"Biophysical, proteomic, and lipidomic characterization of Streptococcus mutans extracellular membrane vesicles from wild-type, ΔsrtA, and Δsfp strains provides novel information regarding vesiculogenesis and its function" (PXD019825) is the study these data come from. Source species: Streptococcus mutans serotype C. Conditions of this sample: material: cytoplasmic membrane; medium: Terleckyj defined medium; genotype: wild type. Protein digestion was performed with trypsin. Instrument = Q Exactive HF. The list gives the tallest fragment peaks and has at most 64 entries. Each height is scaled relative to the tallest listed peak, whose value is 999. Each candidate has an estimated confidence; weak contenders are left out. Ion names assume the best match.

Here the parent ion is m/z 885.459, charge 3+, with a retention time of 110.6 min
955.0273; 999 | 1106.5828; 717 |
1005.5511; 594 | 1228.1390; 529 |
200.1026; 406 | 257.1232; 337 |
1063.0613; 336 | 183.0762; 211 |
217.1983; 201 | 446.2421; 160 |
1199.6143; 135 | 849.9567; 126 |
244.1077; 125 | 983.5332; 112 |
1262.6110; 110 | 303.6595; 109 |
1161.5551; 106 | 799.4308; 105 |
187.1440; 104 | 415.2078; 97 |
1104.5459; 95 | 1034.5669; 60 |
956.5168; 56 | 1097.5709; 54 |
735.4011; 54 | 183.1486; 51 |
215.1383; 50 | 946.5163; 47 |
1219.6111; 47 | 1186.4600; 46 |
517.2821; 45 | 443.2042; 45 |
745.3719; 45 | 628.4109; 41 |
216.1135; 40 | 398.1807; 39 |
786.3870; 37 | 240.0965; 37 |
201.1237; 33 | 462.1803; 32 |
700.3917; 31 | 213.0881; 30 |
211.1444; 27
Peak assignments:
- y(6), 628.4109
- y(14)++, 735.4011
- y(15)++, 799.4308
- y(16)++, 849.9567
- y(18)++, 955.0273
- y(19)++, 1005.5511
- y(20)++, 1063.0613
- y(21)++, 1106.5828
- y(22)++, 1199.6143
- y(23)++, 1228.1390
- b(2), 200.1026
- b(3), 257.1232
- b(4), 443.2042
- y(18)-NH3++, 946.5163
- y(21)-H2O++, 1097.5709
- y(23)-NH3++, 1219.6111
- b(2)-NH3, 183.0762
- b(3)-NH3, 240.0965
- a(4), 415.2078
- int. PL-CO, 183.1486
- int. LT-CO, 187.1440
- int. PL, 211.1444
- int. LT, 215.1383
- int. GW-CO, 216.1135
- int. GW, 244.1077
Proposed peptide: AQGWSDTPLTQAGEEGIRELGIGLR
Estimated confidence: 0.90
Matched intensity: 80%; Cleavages seen: 10 of 24; Neutral mass: 2653.355 Da